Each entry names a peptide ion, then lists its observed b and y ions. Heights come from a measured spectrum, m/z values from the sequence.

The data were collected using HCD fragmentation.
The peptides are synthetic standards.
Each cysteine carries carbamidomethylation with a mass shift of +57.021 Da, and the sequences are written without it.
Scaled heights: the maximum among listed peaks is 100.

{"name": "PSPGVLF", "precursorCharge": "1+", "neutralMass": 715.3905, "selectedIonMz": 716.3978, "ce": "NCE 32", "mass": [166.086,185.092,279.170,282.145,339.166,378.239,438.235,532.313,551.319,619.345], "h": [5,14,14,2,34,2,36,100,20,10], "assignment": ["y1","b2","y2","b3","b4","y3","b5","y5","b6","y6"]}

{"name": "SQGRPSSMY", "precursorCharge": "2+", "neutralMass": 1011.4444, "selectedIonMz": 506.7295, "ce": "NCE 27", "mass": [182.081,216.098,273.119,313.122,350.672,400.154,416.193,429.220,463.213,584.238,613.305,700.337,740.340,797.361,831.378,925.420], "h": [74,30,2,16,7,2,25,18,4,10,6,49,2,100,84,2], "assignment": ["y1","b2","b3","y2","b7(2+)","y3","b8(2+)","b4","y8(2+)","y5","b6","b7","y6","y7","b8","y8"]}

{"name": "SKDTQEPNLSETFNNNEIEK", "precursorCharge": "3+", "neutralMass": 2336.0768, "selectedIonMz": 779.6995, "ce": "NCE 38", "mass": [147.113,216.134,276.155,280.637,331.161,389.239,432.209,450.707,507.249,518.282,560.267,632.325,689.310,739.344,746.368,786.363,860.411,900.406,1007.479,1013.490,1100.522,1108.527,1229.564,1237.570,1324.602], "h": [40,40,46,2,26,40,14,5,16,25,25,33,83,4,42,3,100,82,53,17,4,43,4,19,19], "assignment": ["y1","b2","y2","b5(2+)","b3","y3","b4","b8(2+)","b9(2+)","y4","b5","y5","b6","b13(2+)","y6","b7","y7","b8","y8","b9","b10","y9","b11","y10","y11"]}

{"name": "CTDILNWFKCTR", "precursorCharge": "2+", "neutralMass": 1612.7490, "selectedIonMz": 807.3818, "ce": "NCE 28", "mass": [175.119,262.086,276.167,377.113,436.197,490.197,506.245,562.787,564.292,603.281,619.329,676.843,711.361,717.324,727.366,897.440,903.403,1011.483,1050.471,1124.567,1237.651,1338.597,1352.678,1439.645], "h": [9,23,8,84,34,62,7,11,33,17,40,26,46,11,13,49,12,100,5,84,15,5,30,3], "assignment": ["y1","b2","y2","b3","y3","b4","y7(2+)","y8(2+)","y4","b5","y9(2+)","y10(2+)","y5","b6","y11(2+)","y6","b7","y7","b8","y8","y9","b10","y10","b11"]}

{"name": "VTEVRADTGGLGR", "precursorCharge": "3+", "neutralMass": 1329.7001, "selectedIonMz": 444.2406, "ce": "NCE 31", "mass": [175.119,201.123,232.140,402.246,451.744,459.267,501.278,560.315,565.799,616.323,675.342,746.379], "h": [4,7,2,3,3,5,40,14,69,100,2,6], "assignment": ["y1","b2","y2","y4","y9(2+)","y5","y10(2+)","y6","y11(2+)","y12(2+)","y7","y8"]}